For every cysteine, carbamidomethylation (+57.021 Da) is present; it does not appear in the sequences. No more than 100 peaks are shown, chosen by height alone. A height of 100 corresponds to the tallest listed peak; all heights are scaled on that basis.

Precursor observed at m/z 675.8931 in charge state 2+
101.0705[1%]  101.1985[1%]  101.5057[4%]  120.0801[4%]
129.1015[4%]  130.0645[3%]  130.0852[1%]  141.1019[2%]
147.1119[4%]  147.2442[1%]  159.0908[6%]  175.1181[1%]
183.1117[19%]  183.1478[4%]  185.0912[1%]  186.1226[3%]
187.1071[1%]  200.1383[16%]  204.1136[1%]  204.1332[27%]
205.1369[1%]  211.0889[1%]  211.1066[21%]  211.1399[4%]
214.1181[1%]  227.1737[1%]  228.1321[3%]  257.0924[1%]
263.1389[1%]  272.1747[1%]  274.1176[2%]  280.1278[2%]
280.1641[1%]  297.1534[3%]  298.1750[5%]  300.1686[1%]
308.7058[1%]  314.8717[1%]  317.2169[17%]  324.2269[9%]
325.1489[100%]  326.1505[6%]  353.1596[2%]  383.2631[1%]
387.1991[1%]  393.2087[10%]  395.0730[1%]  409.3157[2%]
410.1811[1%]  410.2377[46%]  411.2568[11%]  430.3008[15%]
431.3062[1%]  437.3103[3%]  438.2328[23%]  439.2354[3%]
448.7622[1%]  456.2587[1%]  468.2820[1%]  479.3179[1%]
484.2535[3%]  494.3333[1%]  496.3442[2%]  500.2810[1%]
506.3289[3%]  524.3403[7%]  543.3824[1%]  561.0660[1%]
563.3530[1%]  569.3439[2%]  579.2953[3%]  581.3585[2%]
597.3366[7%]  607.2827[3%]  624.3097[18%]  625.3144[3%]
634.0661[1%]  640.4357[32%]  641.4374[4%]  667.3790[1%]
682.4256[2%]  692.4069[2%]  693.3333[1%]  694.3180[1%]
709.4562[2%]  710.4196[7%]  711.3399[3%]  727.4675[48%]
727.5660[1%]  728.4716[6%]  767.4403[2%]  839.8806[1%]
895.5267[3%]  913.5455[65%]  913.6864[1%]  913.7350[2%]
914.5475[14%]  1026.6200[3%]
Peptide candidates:
  [Gln->pyro-Glu]-QVNIWSPILLGK | near certain
Mods: cyclisation to pyroglutamate on the N-terminus | Molecular formula: C65H103N15O16 | Calculated monoisotopic mass: 1349.7707 Da | Error: +0.7 ppm | From protein: Light-independent protochlorophyllide reductase subunit B (chlB, P26238) | Residues: 262-273 | Taxon: Marchantia polymorpha | Order not fixed by the main ion series: Q1-V2
Labelled peaks: [(101.0705, "imm. Q"), (129.1015, "y1-H2O"), (130.0852, "y1-NH3"), (147.1119, "y1"), (159.0908, "imm. W"), (183.1117, "a2"), (185.0912, "int(SP)"), (186.1226, "y2-H2O"), (187.1071, "y2-NH3"), (200.1383, "int(NI-CO)"), (204.1332, "y2"), (205.1369, "y2 iso1"), (211.1066, "b2"), (214.1181, "int(VN)"), (227.1737, "int(IL)"), (228.1321, "int(NI)"), (272.1747, "int(IW-CO)"), (274.1176, "int(WS)"), (280.1641, "int(SPI-H2O)"), (297.1534, "a3"), (298.1750, "int(SPI)"), (300.1686, "int(IW)"), (317.2169, "y3"), (324.2269, "int(PIL)"), (325.1489, "b3"), (326.1505, "b3 iso1"), (387.1991, "int(IWS)"), (410.2377, "a4"), (411.2568, "int(SPIL)"), (430.3008, "y4"), (431.3062, "y4 iso1"), (437.3103, "int(PILL)"), (438.2328, "b4"), (439.2354, "b4 iso1"), (448.7622, "y8-NH3^2"), (484.2535, "int(IWSP)"), (494.3333, "int(PILLG)"), (543.3824, "y5"), (607.2827, "b5-NH3"), (624.3097, "b5"), (625.3144, "b5 iso1"), (640.4357, "y6"), (641.4374, "y6 iso1"), (667.3790, "precursor-NH3^2"), (693.3333, "b6-H2O"), (694.3180, "b6-NH3"), (709.4562, "y7-H2O"), (711.3399, "b6"), (727.4675, "y7"), (728.4716, "y7 iso1"), (895.5267, "y8-H2O"), (913.5455, "y8"), (914.5475, "y8 iso1"), (1026.6200, "y9")]

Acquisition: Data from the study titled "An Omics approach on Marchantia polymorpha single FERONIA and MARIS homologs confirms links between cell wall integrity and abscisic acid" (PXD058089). The sample was obtained from Marchantia polymorpha. Sample conditions: run type: fraction series; material: thallus with rhizoids; pooled conditions: Tak-1, Tak-2, Mpfer-1, Mpmri-1; extract: strong cation exchange fractionation; fraction: SCX fraction 5. Proteolytic enzyme: trypsin. Fragment spectra were generated by HCD and measured on Q Exactive Plus.